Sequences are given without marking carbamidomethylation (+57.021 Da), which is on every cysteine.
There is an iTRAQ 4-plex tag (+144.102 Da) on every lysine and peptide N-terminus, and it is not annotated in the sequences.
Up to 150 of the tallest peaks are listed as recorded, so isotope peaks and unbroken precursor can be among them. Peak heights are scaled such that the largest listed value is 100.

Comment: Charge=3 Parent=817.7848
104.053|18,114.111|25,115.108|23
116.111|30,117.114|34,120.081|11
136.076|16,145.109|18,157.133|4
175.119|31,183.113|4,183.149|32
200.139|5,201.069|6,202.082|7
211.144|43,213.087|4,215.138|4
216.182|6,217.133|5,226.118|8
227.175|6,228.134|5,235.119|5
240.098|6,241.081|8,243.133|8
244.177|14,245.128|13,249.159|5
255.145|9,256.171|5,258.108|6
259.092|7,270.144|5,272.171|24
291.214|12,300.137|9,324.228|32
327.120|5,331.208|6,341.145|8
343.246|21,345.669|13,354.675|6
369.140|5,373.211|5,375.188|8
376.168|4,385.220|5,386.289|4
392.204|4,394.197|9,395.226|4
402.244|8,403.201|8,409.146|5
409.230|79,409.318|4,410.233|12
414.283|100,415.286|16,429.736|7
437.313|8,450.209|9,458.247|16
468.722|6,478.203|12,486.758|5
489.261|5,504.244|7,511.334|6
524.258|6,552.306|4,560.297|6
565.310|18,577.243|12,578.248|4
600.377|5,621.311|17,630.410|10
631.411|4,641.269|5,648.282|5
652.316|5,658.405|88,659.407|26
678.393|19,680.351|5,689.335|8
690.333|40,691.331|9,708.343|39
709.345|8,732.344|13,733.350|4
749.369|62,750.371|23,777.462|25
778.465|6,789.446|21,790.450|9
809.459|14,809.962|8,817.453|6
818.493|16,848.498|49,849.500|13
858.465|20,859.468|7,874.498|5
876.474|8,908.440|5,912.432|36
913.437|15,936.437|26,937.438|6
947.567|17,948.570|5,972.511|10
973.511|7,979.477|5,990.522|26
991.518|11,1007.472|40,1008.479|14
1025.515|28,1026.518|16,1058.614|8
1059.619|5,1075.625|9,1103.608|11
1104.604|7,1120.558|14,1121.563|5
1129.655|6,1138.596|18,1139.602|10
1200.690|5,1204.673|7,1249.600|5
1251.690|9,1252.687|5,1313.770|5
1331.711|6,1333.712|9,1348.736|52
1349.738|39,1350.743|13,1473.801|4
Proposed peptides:
- VVAPFMSNIPLLLYPQDHPR | confident
Elemental formula: C112[13C]3H179N28[15N]O28S; Theoretical neutral mass: 2450.3266 Da; Mass error: +2.4 ppm; Intensity explained: 64%; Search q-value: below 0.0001; Protein: Prosaposin (Psap, Q61207); Residues: 166-185; Species: Mus musculus; Precursor neutral mass: 2450.333 Da; Stretches of unproven order: none
Interpreted peaks: 175.119: y_1, 272.171: y_2, 409.230: y_3, 524.258: y_4, 652.316: y_5, 749.369: y_6, 375.188: y_6++, 912.432: y_7, 1025.515: y_8, 1138.596: y_9, 1251.690: y_10, 1348.736: y_11, 244.177: b_1, 343.246: b_2, 414.283: b_3, 511.334: b_4, 658.405: b_5, 789.446: b_6, 876.474: b_7, 990.522: b_8, 1103.608: b_9, 255.145: y_2-NH3, 392.204: y_3-NH3, 732.344: y_6-NH3, 1331.711: y_11-NH3, 858.465: b_7-H2O, 972.511: b_8-H2O, 216.182: a_1, 386.289: a_3, 630.410: a_5, 183.149: internal-IP-CO, 200.139: internal-NI-CO, 202.082: internal-SN, 211.144: internal-IP, 217.133: internal-PF-CO, 226.118: internal-PQ, 227.175: internal-LL, 228.134: internal-NI, 235.119: internal-HP, 245.128: internal-PF, 324.228: internal-IPL, 341.145: internal-PQD, 376.168: internal-PFM, 437.313: internal-IPLL, 478.203: internal-PQDH, 577.243: internal-PFMSN, 600.377: internal-PLLLY, 104.053: immonium M, 120.081: immonium F, 136.076: immonium Y, 145.109: tag ion, 114.111: reporter, 115.108: reporter, 116.111: reporter, 117.114: reporter, 410.233: y_3 isotope, 415.286: b_3 isotope, 578.248: internal-PFMSN isotope, 631.411: a_5 isotope, 659.407: b_5 isotope, 733.350: y_6-NH3 isotope, 750.371: y_6 isotope, 790.450: b_6 isotope, 859.468: b_7-H2O isotope, 913.437: y_7 isotope, 973.511: b_8-H2O isotope, 991.518: b_8 isotope, 1026.518: y_8 isotope, 1104.604: b_9 isotope, 1139.602: y_9 isotope, 1252.687: y_10 isotope, 1349.738: y_11 isotope, 1350.743: y_11 2nd isotope

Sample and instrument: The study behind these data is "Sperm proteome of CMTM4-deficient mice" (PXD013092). Sample from Mus musculus. The sample: material: sperm; itraq mix: Cmtm4 knockout and wild type. The protease used was trypsin. Instrument | Q Exactive.